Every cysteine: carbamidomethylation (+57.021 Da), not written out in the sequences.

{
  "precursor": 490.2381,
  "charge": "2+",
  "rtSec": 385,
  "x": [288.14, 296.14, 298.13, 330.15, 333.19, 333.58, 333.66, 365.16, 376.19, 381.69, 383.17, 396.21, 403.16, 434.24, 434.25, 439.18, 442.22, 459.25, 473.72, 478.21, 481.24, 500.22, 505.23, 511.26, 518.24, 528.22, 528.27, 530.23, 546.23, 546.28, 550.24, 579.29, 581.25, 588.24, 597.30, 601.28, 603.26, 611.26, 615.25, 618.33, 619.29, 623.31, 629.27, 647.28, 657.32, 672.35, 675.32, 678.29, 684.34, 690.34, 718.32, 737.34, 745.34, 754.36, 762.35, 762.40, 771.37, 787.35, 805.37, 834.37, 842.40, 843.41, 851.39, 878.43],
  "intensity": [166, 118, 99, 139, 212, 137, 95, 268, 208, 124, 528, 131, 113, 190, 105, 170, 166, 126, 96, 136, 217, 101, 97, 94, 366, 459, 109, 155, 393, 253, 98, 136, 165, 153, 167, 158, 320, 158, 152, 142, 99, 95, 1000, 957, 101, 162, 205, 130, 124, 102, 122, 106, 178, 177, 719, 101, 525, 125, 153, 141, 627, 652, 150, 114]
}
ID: HASSYTWK
Posterior probability: 99%
Mods: none
Molecular formula: C45H62N12O13
Calculated mass: 978.4559 Da
Share of listed intensity explained: 51%
Bond coverage: 6 of 7
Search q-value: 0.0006
Residues whose order the peaks leave open: W7-K8
Marked peaks: 333.19 y2; 434.24 y3; 597.30 y4; 684.34 y5; 771.37 y6; 842.40 y7; 296.14 b3; 383.17 b4; 546.23 b5; 647.28 b6; 579.29 y4-H2O; 365.16 b4-H2O; 528.22 b5-H2O; 629.27 b6-H2O; 518.24 a5; 619.29 a6; 481.24 p-H2O^2; 439.18 int. SSYT; 843.41 y7 13C

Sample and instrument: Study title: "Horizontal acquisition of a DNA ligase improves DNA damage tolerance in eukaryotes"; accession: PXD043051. This sample is of Adineta vaga origin. Sample details: material: whole animal soluble protein extract. The digesting enzyme was trypsin. The spectra were recorded on timsTOF Pro.